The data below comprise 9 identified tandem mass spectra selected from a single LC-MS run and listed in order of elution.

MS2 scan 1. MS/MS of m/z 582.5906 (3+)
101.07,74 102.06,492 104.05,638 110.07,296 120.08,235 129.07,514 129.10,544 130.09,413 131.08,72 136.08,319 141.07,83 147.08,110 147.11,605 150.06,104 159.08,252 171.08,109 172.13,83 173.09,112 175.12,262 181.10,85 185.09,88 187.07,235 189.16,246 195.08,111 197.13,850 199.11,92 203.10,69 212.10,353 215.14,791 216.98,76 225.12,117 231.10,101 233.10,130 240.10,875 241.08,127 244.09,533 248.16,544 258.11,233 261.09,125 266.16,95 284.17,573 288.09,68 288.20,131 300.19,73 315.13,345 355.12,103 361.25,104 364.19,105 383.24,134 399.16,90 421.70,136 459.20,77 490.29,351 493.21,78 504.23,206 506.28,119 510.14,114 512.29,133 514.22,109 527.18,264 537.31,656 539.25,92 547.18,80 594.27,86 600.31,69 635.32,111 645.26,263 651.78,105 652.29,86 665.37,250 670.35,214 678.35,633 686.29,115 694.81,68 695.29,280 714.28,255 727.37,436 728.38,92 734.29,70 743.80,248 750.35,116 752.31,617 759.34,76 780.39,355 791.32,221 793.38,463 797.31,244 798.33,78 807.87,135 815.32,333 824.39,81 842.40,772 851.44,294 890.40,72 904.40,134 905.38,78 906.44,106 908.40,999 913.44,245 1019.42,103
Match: MPTEGESTADGSAEVHK (firm)
Mods: none; Residues whose order the peaks leave open: T3-E4, G5-E6, S7-T8, S12-A13
Fragment ions: y_1+ = 147.11, y_2+ = 284.17, y_3+ = 383.24, y_4+ = 512.29, y_6+ = 670.35, y_7+ = 727.37, y_7++ = 364.19, y_8+ = 842.40, y_8++ = 421.70, y_9+ = 913.44, y_15++ = 759.34, y_16++ = 807.87, b_4+ = 459.20, b_6+ = 645.26, y_1-H2O+ = 129.10, y_1-NH3+ = 130.09, y_2-H2O+ = 266.16, y_8-H2O+ = 824.39, b_7-H2O+ = 714.28, b_8-H2O+ = 815.32, b_16-H2O++ = 791.32, ADG internal = 244.09, PTEGE internal = 514.22, imm. E = 102.06, imm. M = 104.05, imm. H = 110.07

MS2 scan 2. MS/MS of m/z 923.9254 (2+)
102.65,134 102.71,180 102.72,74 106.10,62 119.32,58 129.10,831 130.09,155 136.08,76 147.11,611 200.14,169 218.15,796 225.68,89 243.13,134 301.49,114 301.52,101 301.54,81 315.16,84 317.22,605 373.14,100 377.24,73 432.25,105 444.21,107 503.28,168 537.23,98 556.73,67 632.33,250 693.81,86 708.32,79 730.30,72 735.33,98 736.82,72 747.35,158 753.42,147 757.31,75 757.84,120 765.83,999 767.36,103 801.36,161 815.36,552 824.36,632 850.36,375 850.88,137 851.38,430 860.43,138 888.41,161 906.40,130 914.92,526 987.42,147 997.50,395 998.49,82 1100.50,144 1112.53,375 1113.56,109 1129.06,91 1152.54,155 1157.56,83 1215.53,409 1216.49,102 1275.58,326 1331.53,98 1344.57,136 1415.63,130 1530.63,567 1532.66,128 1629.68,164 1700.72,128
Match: AKDEQYDHLDEADVAK (firm)
Mods: none; Residues whose order the peaks leave open: none
Fragment ions: y_1+ = 147.11, y_2+ = 218.15, y_3+ = 317.22, y_4+ = 432.25, y_5+ = 503.28, y_6+ = 632.33, y_7+ = 747.35, y_8+ = 860.43, y_9+ = 997.50, y_10+ = 1112.53, y_11+ = 1275.58, y_13+ = 1532.66, y_14++ = 824.36, y_15++ = 888.41, b_2+ = 200.14, b_3+ = 315.16, b_4+ = 444.21, b_6+ = 735.33, b_7+ = 850.36, b_8+ = 987.42, b_9+ = 1100.50, b_10+ = 1215.53, b_11+ = 1344.57, b_12+ = 1415.63, b_12++ = 708.32, b_13+ = 1530.63, b_13++ = 765.83, b_14+ = 1629.68, b_14++ = 815.36, b_15+ = 1700.72, b_15++ = 850.88, y_1-H2O+ = 129.10, y_1-NH3+ = 130.09, y_12-NH3++ = 693.81, y_13-H2O++ = 757.84, b_13-NH3++ = 757.31, precursor-H2O++ = 914.92, DEQ internal = 373.14, imm. Y = 136.08

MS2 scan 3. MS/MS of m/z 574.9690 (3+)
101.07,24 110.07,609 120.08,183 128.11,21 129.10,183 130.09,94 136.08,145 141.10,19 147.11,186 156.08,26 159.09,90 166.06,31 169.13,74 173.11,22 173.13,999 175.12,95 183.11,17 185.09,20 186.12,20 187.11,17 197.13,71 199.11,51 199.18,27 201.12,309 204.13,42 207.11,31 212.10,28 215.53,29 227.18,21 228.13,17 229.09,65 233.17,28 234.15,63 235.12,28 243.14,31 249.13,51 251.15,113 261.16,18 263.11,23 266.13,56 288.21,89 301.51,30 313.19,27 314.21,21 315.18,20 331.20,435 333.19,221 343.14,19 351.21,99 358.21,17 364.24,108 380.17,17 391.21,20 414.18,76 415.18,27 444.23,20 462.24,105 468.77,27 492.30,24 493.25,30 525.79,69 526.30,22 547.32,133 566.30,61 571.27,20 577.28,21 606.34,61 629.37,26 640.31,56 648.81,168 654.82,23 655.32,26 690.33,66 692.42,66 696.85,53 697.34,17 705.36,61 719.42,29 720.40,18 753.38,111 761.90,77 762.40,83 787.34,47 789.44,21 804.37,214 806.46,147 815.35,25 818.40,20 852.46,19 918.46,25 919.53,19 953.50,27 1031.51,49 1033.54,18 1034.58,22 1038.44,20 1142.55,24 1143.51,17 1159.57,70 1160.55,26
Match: SLILHQNINNNMPSK (firm)
Mods: none; Residues whose order the peaks leave open: S1-L2
Fragment ions: y_1+ = 147.11, y_2+ = 234.15, y_3+ = 331.20, y_4+ = 462.24, y_6+ = 690.33, y_7+ = 804.37, y_9+ = 1031.51, y_10+ = 1159.57, y_11++ = 648.81, y_12++ = 705.36, y_13++ = 761.90, b_2+ = 201.12, b_3+ = 314.21, b_6+ = 692.42, b_7+ = 806.46, b_8+ = 919.53, b_12++ = 696.85, y_1-H2O+ = 129.10, y_1-NH3+ = 130.09, y_3-H2O+ = 313.19, y_4-H2O+ = 444.23, y_7-NH3+ = 787.34, y_10-NH3+ = 1142.55, y_10-H2O++ = 571.27, y_11-NH3++ = 640.31, y_13-NH3++ = 753.38, b_2-H2O+ = 183.11, b_7-NH3+ = 789.44, a_2+ = 173.13, PS internal = 185.09, LI-CO internal = 199.18, LI internal = 227.18, NI internal = 228.13, NN internal = 229.09, LH internal = 251.15, HQ internal = 266.13, NNN internal = 343.14, ILH internal = 364.24, HQN internal = 380.17, ILHQ internal = 492.30, LHQN internal = 493.25, imm. Q = 101.07, imm. H = 110.07, y_13++ isotope = 762.40

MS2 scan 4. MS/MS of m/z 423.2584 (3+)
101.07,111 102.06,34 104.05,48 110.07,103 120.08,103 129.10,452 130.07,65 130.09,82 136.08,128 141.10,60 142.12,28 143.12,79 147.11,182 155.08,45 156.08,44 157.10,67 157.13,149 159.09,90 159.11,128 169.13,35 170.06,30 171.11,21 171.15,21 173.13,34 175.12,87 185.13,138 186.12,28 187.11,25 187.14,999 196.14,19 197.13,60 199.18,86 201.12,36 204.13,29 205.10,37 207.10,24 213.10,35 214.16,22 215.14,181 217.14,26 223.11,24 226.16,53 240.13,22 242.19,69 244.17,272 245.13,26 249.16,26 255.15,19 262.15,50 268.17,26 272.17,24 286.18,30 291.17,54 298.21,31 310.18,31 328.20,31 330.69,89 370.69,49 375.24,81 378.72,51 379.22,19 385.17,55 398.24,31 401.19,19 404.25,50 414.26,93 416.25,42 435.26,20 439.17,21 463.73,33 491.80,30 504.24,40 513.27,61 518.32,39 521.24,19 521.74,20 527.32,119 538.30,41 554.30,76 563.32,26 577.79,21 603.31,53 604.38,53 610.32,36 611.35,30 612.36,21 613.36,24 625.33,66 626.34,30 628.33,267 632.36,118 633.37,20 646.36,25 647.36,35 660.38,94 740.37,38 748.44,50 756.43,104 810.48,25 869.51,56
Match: TLALIKPDATPK (firm)
Mods: none; Residues whose order the peaks leave open: T1-L2, P7-D8, A9-T10
Fragment ions: y_1+ = 147.11, y_2+ = 244.17, y_4+ = 416.25, y_6+ = 628.33, y_7+ = 756.43, y_7++ = 378.72, y_8+ = 869.51, y_8++ = 435.26, y_9++ = 491.80, y_10++ = 527.32, b_2+ = 215.14, b_3+ = 286.18, y_1-H2O+ = 129.10, y_1-NH3+ = 130.09, y_2-H2O+ = 226.16, y_4-H2O+ = 398.24, y_5-H2O+ = 513.27, y_6-H2O+ = 610.32, y_10-H2O++ = 518.32, b_2-H2O+ = 197.13, b_3-H2O+ = 268.17, a_2+ = 187.14, LAL internal = 298.21, PDAT internal = 385.17

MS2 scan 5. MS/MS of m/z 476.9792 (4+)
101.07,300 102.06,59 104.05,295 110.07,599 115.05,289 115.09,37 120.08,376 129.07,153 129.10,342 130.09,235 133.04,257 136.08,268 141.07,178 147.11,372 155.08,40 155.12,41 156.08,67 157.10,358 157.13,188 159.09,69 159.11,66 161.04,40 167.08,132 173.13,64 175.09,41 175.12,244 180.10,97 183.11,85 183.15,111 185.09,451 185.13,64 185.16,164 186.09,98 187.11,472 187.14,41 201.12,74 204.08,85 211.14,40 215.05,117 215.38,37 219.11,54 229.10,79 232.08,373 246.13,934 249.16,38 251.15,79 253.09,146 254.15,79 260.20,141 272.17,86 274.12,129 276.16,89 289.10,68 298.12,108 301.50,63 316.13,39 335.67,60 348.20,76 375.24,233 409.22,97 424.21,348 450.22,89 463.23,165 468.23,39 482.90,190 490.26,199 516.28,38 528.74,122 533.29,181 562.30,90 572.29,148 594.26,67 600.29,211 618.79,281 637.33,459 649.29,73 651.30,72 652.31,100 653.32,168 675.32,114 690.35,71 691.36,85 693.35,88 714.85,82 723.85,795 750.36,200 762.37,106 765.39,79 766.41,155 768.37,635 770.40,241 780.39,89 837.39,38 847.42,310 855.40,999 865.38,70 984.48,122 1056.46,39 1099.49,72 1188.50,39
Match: GGAC[+57.0215]IPLHDHPGMNGMLK (firm)
Mods: carbamidomethylation on C4; Residues whose order the peaks leave open: N14-M16
Fragment ions: y_1+ = 147.11, y_2+ = 260.20, y_5+ = 562.30, y_6+ = 693.35, y_7+ = 750.36, y_8+ = 847.42, y_8++ = 424.21, y_9+ = 984.48, y_10+ = 1099.49, y_11++ = 618.79, y_12++ = 675.32, y_13++ = 723.85, y_13+++ = 482.90, y_14++ = 780.39, b_2+ = 115.05, b_3+ = 186.09, y_1-H2O+ = 129.10, y_1-NH3+ = 130.09, y_13-H2O++ = 714.85, GAC[+57.0215] internal = 289.10, PLH internal = 348.20, PLHD internal = 463.23, PLHDH internal = 600.29, imm. M = 104.05, imm. H = 110.07, imm. C(cam) = 133.04

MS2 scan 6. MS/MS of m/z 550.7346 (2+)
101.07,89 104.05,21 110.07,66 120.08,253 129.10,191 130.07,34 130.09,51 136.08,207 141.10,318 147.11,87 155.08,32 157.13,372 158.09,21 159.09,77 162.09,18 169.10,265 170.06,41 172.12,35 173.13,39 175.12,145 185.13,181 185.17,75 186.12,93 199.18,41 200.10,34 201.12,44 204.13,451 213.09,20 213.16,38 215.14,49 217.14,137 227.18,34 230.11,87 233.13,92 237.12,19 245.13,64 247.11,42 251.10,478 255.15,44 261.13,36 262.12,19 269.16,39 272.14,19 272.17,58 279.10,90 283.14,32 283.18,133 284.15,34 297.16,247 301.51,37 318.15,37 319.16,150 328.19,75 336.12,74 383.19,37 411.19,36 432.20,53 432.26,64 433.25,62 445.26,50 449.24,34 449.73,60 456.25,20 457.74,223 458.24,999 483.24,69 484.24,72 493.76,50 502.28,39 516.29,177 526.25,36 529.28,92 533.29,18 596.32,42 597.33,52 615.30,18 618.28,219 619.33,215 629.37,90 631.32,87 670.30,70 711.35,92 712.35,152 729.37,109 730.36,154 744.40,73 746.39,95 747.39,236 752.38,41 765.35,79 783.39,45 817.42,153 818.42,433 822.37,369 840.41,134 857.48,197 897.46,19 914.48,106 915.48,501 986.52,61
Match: DYGFWC[+57.0215]PR (firm)
Mods: carbamidomethylation on C6; Residues whose order the peaks leave open: D1-Y2
Fragment ions: y_1+ = 175.12, y_2+ = 272.17, y_3+ = 432.20, y_4+ = 618.28, y_5+ = 765.35, y_6+ = 822.37, b_2+ = 279.10, b_3+ = 336.12, y_1-NH3+ = 158.09, y_2-NH3+ = 255.15, a_2+ = 251.10, imm. F = 120.08, imm. Y = 136.08, imm. W = 159.09

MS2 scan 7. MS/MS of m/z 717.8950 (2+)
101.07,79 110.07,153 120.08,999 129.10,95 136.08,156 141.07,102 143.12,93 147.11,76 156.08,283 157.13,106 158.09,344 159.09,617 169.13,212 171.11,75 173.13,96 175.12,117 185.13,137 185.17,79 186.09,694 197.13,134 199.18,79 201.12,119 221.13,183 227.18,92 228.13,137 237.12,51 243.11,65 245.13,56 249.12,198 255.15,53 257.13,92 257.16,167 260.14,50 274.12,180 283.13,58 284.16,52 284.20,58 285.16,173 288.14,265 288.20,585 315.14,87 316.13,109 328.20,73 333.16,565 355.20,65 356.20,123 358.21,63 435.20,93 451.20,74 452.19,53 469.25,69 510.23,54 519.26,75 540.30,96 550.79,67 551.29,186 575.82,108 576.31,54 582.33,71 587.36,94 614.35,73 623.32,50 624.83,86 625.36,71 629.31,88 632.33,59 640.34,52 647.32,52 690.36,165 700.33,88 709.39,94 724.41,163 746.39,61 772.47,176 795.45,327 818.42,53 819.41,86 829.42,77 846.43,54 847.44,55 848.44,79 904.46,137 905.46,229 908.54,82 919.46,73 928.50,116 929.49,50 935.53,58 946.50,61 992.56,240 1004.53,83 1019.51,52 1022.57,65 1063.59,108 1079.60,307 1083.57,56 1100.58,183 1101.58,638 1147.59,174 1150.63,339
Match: GGAVAGNIAHALDLR (firm)
Mods: none; Residues whose order the peaks leave open: G1-A3, A11-D13
Fragment ions: y_1+ = 175.12, y_2+ = 288.20, y_5+ = 587.36, y_6+ = 724.41, y_7+ = 795.45, y_8+ = 908.54, y_9+ = 1022.57, y_10+ = 1079.60, y_10++ = 540.30, y_11+ = 1150.63, y_11++ = 575.82, y_12++ = 625.36, b_3+ = 186.09, b_4+ = 285.16, b_5+ = 356.20, b_8+ = 640.34, b_10+ = 848.44, b_13+ = 1147.59, b_7-NH3+ = 510.23, b_8-NH3+ = 623.32, a_3+ = 158.09, a_4+ = 257.16, a_5+ = 328.20, precursor-NH3++ = 709.39, GAV internal = 228.13, AGN internal = 243.11, imm. H = 110.07

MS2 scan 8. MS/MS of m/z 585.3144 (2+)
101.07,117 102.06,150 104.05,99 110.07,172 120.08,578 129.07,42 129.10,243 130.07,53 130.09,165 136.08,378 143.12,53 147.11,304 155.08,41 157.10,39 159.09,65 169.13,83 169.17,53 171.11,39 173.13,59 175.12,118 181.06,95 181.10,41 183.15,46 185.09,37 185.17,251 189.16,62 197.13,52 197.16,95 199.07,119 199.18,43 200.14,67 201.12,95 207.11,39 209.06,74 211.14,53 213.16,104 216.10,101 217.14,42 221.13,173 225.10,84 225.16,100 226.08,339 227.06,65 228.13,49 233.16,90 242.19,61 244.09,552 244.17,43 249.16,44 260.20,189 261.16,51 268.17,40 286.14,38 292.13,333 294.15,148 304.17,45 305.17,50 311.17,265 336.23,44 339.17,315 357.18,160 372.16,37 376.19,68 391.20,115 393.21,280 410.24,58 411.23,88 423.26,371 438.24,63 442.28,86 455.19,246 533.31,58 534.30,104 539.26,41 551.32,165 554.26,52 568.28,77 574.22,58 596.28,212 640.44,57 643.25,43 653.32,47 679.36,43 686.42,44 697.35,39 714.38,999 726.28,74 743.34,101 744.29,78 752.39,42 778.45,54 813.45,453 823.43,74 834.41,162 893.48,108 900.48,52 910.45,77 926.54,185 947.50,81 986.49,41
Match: ENLVYQYLK (firm)
Mods: none; Residues whose order the peaks leave open: E1-N2
Fragment ions: y_1+ = 147.11, y_2+ = 260.20, y_3+ = 423.26, y_4+ = 551.32, y_5+ = 714.38, y_6+ = 813.45, y_7+ = 926.54, b_2+ = 244.09, b_3+ = 357.18, y_1-H2O+ = 129.10, y_1-NH3+ = 130.09, y_2-H2O+ = 242.19, y_4-H2O+ = 533.31, y_4-NH3+ = 534.30, y_5-NH3+ = 697.35, b_2-H2O+ = 226.08, b_2-NH3+ = 227.06, b_3-H2O+ = 339.17, b_4-H2O+ = 438.24, a_1+ = 102.06, a_2+ = 216.10, LV-CO internal = 185.17, NL-CO internal = 200.14, LV internal = 213.16, NL internal = 228.13, YQ internal = 292.13, VYQ internal = 391.20, YQY internal = 455.19, VYQY internal = 554.26, YQYL internal = 568.28, imm. Q = 101.07, imm. Y = 136.08

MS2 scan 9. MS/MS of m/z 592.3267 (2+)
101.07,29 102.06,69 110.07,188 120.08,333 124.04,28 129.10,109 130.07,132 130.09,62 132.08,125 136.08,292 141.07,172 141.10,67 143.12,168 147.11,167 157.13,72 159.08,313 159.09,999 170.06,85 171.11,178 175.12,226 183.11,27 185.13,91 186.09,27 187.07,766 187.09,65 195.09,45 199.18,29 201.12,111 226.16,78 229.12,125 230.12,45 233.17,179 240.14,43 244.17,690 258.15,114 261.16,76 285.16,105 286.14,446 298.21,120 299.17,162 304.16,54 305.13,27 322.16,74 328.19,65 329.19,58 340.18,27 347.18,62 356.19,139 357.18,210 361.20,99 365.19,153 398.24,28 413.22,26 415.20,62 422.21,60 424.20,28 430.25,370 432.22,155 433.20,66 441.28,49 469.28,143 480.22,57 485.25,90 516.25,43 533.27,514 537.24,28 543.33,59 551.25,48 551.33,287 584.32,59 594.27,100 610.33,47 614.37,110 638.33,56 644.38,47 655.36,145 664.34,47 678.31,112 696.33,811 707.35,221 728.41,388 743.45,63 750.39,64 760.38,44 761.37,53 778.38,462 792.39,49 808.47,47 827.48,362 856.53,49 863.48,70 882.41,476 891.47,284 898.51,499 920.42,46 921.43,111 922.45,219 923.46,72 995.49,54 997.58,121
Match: GEVAVNALWPK (firm)
Mods: none; Residues whose order the peaks leave open: G1-E2
Fragment ions: y_1+ = 147.11, y_2+ = 244.17, y_3+ = 430.25, y_4+ = 543.33, y_5+ = 614.37, y_6+ = 728.41, y_7+ = 827.48, y_8+ = 898.51, y_9+ = 997.58, b_2+ = 187.07, b_3+ = 286.14, b_4+ = 357.18, y_1-H2O+ = 129.10, y_1-NH3+ = 130.09, y_2-H2O+ = 226.16, y_3-NH3+ = 413.22, y_5-NH3++ = 299.17, y_6-NH3++ = 356.19, b_9-NH3+ = 923.46, a_2+ = 159.08, a_3+ = 258.15, AVN internal = 285.16, VNAL internal = 398.24, NALW internal = 485.25, imm. E = 102.06, imm. W = 159.09
Probable co-eluting peptide: DLVIVAANLQK/2 at m/z 592.36, with b_2+ = 229.12, b_3+ = 328.19, y_6+ = 644.38, y_7+ = 743.45, y_8+ = 856.53

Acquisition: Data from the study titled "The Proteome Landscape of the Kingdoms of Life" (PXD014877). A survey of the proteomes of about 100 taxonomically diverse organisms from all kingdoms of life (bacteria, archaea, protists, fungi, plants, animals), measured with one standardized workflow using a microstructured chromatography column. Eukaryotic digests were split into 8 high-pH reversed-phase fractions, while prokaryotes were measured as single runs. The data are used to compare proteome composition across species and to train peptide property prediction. The sample: organism: Gallus gallus; fraction: high-pH fraction 7. Digestion of the proteins employed trypsin. The fragmentation method was HCD, and the measurements were made on Q Exactive.